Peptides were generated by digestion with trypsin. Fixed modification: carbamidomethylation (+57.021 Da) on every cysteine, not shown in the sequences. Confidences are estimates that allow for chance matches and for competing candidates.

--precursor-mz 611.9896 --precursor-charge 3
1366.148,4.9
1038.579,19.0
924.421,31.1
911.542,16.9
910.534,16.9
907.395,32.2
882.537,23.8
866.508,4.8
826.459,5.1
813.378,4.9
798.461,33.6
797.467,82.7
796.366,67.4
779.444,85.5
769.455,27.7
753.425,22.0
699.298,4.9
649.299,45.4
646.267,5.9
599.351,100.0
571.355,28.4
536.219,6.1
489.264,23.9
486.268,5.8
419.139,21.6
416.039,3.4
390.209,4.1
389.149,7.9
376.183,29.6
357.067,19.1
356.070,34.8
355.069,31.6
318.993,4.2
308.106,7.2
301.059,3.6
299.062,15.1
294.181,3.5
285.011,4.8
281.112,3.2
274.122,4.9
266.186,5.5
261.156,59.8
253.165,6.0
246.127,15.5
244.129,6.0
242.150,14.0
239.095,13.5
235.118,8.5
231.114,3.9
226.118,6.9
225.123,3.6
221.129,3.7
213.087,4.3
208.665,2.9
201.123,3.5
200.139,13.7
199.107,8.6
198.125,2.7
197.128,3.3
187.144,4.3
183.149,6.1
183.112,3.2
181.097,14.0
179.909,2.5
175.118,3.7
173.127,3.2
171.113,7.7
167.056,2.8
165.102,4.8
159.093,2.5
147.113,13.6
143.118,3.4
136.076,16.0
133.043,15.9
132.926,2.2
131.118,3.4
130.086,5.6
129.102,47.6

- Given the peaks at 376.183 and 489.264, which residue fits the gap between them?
  For a gap of 113.081, the match is leucine or isoleucine (L/I), with residue mass 113.084.

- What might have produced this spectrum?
  IRESLPTIQFCIDNK
Confidence: secure

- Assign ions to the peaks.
  147.11 y1 | 261.16 y2 | 376.18 y3 | 489.26 y4 | 649.30 y5 | 796.37 y6 | 924.42 y7 | 486.27 b4 | 599.35 b5 | 910.53 b8 | 129.10 y1-H2O | 130.09 y1-NH3 | 244.13 y2-NH3 | 907.40 y7-NH3 | 253.17 b2-NH3 | 779.44 b7-H2O | 571.36 a5 | 882.54 a8 | 171.11 int(PT-CO) | 173.13 int(SL-CO) | 181.10 int(PT-H2O) | 183.11 int(SL-H2O) | 199.11 int(PT) | 201.12 int(SL) | 242.15 int(IQ) | 246.13 int(CI-CO) | 274.12 int(CI) | 308.11 int(FC) | 389.15 int(CID) | 536.22 int(FCID) | 133.04 Imm-C(cam) | 911.54 b8+i